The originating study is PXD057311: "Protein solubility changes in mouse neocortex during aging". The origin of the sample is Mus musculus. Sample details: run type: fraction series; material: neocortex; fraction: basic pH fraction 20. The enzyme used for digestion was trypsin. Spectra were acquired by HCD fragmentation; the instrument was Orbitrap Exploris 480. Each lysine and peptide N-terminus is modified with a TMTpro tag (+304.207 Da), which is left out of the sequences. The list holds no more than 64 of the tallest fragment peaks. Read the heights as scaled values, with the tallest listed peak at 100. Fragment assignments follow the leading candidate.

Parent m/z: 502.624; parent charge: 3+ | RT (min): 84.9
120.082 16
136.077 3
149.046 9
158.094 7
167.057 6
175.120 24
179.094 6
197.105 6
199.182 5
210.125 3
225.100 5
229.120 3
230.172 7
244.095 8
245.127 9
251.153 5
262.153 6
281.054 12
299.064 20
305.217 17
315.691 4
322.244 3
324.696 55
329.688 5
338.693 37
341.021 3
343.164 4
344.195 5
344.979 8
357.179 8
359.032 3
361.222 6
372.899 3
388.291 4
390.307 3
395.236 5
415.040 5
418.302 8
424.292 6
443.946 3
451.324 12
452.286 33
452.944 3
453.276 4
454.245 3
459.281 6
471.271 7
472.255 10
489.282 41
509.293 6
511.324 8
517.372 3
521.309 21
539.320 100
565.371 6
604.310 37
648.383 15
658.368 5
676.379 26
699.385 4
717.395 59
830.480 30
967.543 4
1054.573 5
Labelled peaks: b2 at 539.320, y6 at 717.395, y4 at 489.282, y5 at 604.310, b3 2+ at 338.693, b1 at 452.286, y7 at 830.480, b3 at 676.379, y1 at 175.120, b2-H2O at 521.309, whole tag at 305.217, imm. F at 120.082, a3 at 648.383, y4-NH3 at 472.255, y2-NH3 at 245.127, a2 at 511.324, DQ internal at 244.095, LDQ internal at 357.179, y1-NH3 at 158.094, y4-H2O at 471.271, SH-CO internal at 197.105, y3 at 361.222, b6 2+ at 509.293, a1 at 424.292, y2 at 262.153, b4 2+ at 395.236, b3-H2O at 658.368, SH internal at 225.100, HL internal at 251.153, y3-NH3 at 344.195, b3-H2O 2+ at 329.688, y9 at 1054.573, DQV internal at 343.164, y8 at 967.543, y6-H2O at 699.385, LD internal at 229.120
Possible peptides:
  FSHLLDQVSR | confident
Mods: only the fixed ones; Monoisotopic mass: 1504.8323 Da; Explained intensity: 74%; Backbone bonds with an ion: 9 of 9; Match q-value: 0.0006; Species: Mus musculus; Neutral mass: 1504.850 Da; Residues the ladder does not order: none